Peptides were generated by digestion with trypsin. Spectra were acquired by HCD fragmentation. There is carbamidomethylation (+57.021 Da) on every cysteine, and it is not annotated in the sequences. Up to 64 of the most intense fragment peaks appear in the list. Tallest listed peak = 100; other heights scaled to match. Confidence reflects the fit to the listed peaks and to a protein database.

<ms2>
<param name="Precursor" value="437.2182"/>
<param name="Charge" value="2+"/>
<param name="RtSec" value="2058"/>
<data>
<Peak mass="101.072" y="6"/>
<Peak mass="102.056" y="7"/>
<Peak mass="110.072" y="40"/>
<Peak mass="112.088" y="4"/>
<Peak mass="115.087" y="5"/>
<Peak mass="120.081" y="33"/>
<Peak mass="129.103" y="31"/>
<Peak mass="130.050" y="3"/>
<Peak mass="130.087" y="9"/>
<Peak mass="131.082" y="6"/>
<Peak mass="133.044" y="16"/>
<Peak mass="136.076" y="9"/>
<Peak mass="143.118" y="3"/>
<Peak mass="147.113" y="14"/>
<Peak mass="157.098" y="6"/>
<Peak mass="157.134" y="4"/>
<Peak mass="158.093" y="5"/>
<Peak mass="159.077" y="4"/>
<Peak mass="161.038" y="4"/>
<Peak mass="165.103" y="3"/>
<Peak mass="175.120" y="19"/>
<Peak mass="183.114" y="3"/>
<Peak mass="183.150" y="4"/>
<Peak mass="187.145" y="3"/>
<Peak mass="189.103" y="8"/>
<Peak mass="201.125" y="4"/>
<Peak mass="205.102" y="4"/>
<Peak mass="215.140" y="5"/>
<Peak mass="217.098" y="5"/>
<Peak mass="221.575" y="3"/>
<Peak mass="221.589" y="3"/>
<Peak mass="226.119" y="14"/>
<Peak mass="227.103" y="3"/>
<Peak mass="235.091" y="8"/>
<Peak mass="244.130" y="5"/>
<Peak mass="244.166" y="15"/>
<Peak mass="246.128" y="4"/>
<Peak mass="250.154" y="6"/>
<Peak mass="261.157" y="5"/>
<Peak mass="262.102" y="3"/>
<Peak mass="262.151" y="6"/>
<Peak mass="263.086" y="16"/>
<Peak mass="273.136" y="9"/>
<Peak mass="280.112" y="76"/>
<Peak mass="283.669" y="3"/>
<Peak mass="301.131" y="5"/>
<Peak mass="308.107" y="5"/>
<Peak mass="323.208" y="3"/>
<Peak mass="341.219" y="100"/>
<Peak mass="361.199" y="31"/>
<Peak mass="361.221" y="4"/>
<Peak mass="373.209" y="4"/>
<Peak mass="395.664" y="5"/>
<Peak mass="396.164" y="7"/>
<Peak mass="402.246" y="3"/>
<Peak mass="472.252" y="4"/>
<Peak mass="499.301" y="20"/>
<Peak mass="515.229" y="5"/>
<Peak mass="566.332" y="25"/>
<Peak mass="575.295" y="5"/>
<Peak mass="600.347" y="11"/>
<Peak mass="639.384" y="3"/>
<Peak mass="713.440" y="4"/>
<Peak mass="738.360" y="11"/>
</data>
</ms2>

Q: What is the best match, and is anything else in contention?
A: CFPQPPK (prob. 85%); alternatively something else (prob. 15%)

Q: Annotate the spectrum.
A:
m/z 101.072: Q immonium
m/z 120.081: F immonium
m/z 129.103: y1-H2O+
m/z 130.087: y1-NH3+
m/z 133.044: a1+
m/z 147.113: y1+
m/z 226.119: int PQ
m/z 244.166: y2+
m/z 280.112: a2+
m/z 283.669: y5++
m/z 308.107: b2+
m/z 323.208: y3-H2O+
m/z 341.219: y3+
m/z 566.332: y5+

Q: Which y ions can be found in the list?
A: y1, y2, y3 and y5.

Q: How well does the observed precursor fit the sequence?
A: Using the theoretical m/z of 437.2180, one obtains an error of +0.4 ppm.